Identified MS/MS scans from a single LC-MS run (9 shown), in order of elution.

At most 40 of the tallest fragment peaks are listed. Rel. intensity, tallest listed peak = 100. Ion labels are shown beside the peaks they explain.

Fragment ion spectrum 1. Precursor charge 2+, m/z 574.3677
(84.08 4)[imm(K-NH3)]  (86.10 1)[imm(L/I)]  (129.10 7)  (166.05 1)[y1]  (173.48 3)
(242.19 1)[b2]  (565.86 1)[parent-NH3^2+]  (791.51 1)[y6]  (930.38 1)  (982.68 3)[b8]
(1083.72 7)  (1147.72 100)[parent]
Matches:
  KLDKKLKKM[+15.9949] - probable
Elemental formula: C51H98N14O13S | Bond coverage: 3 of 8

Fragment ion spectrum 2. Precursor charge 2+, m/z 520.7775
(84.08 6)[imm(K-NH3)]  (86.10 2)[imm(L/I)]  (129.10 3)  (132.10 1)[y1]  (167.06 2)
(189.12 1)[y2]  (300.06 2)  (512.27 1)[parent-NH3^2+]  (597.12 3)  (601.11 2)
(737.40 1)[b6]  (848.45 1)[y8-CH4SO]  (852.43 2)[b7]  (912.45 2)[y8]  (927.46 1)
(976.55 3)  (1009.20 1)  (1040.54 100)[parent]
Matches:
  KSM[+15.9949]KFVDGL - probable
Elemental formula: C46H77N11O14S | Bond coverage: 4 of 8

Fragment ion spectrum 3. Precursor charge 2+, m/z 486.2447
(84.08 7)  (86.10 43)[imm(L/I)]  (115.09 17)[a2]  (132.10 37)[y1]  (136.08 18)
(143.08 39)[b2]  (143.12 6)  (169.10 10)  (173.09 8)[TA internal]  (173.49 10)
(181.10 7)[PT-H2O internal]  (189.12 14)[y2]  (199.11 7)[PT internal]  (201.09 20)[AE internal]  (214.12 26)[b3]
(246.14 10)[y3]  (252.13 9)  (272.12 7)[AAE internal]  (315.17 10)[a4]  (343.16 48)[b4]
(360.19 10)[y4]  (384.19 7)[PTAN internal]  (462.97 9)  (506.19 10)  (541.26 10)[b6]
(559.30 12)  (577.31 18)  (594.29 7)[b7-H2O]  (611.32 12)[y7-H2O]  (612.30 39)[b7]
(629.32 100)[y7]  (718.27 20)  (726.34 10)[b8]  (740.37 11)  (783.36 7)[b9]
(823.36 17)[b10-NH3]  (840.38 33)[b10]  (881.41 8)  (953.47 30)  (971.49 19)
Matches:
  AAAEPTANGGL - secure
Elemental formula: C40H66N12O16 | Bond coverage: 8 of 10

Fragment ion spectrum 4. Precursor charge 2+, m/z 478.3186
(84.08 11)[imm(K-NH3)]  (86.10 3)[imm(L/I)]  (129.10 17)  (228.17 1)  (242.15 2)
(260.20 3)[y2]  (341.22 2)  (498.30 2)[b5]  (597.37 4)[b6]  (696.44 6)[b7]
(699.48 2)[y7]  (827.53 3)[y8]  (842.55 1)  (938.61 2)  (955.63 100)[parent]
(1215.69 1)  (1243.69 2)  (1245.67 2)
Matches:
  KQAGLVVKL - probable
Elemental formula: C44H82N12O11 | Bond coverage: 5 of 8

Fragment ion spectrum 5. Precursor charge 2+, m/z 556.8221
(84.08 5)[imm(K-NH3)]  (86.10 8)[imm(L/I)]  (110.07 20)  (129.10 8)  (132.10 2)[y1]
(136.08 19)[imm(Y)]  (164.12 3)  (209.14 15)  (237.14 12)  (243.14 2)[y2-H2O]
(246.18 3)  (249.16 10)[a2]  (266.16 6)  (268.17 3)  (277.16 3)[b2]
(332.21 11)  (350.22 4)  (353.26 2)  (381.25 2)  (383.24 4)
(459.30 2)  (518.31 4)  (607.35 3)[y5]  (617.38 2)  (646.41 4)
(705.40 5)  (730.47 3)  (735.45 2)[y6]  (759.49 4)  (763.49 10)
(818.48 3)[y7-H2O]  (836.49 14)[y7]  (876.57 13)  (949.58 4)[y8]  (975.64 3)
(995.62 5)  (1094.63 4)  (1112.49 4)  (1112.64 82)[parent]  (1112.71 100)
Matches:
  YLTKKFAEL - secure
Elemental formula: C54H85N11O14 | Bond coverage: 5 of 8
Probably co-isolated: HVLPGLIHKV, 2+, precursor 556.85. Ions: 237.14 b2 | 246.18 y2 | 350.22 b3 | 383.24 y3 | 617.38 b6 | 730.47 b7 | 763.49 y7 | 876.57 y8 | 975.64 y9 | 995.62 b9

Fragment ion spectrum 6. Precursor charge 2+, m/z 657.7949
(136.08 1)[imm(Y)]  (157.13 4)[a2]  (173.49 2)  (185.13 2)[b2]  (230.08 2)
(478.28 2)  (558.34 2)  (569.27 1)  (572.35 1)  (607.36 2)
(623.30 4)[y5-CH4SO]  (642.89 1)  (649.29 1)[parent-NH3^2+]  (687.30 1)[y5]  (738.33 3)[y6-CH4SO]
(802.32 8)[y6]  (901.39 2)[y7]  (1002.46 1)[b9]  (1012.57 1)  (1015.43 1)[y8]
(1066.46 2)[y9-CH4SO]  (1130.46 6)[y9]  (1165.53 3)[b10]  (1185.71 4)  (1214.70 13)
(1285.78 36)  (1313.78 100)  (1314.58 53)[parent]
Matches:
  ALDNVDARM[+15.9949]YM - probable
Elemental formula: C54H87N15O19S2 | Bond coverage: 7 of 10

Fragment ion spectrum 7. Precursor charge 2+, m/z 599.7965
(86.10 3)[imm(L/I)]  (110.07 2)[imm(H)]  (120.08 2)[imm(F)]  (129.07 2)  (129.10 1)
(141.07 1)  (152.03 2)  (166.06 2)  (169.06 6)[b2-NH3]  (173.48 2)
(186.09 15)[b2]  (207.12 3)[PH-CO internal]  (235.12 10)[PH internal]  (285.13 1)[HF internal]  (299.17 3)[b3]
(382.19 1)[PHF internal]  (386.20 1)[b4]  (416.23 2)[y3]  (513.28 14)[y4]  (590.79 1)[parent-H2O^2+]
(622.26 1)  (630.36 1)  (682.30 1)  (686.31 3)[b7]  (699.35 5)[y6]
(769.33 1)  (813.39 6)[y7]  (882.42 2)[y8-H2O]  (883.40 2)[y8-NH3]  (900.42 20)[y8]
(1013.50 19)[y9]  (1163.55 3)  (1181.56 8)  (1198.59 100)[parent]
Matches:
  GQLSNGEPHFL - secure
Elemental formula: C53H79N15O17 | Bond coverage: 6 of 10

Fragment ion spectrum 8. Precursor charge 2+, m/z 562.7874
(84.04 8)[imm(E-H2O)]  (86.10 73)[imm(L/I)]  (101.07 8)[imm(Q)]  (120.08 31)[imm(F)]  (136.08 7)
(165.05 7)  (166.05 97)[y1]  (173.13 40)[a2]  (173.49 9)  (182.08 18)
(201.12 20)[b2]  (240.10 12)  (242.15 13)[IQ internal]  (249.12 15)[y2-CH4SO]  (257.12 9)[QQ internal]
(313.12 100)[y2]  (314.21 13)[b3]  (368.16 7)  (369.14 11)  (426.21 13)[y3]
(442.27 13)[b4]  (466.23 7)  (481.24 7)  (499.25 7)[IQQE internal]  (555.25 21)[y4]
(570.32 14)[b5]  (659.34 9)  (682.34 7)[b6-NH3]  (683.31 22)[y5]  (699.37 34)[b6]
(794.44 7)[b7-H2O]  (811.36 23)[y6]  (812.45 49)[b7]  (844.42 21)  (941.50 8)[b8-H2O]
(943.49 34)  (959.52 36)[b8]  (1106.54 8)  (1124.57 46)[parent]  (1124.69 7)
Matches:
  SLIQQEIFM[+15.9949] - secure
Elemental formula: C50H81N11O16S | Bond coverage: 7 of 8

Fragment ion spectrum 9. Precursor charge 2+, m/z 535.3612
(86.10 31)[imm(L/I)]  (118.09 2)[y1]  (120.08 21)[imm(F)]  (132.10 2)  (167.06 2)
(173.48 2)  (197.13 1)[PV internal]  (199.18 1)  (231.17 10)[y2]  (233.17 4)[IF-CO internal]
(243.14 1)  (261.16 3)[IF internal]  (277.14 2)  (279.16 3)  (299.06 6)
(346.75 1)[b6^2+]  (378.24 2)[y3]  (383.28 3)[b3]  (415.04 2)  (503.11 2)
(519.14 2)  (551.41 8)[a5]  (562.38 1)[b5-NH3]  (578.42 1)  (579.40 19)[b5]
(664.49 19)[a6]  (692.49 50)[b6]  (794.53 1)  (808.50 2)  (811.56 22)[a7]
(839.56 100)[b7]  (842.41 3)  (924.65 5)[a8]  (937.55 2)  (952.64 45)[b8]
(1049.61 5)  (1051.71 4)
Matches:
  RLLPVIFLV - secure
Elemental formula: C54H92N12O10 | Bond coverage: 5 of 8

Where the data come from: The analysed material came from Homo sapiens. Sample details: run type: fraction series; strain: SK-N-MC expressing HLA-A*02:01; material: cells; health: Ewing sarcoma; treatment: untreated; extract: HLA class I peptides (bb7.2 immunoprecipitation); fraction: 1. The peptides were not produced by a protease digestion step. Spectrometer: Orbitrap Fusion.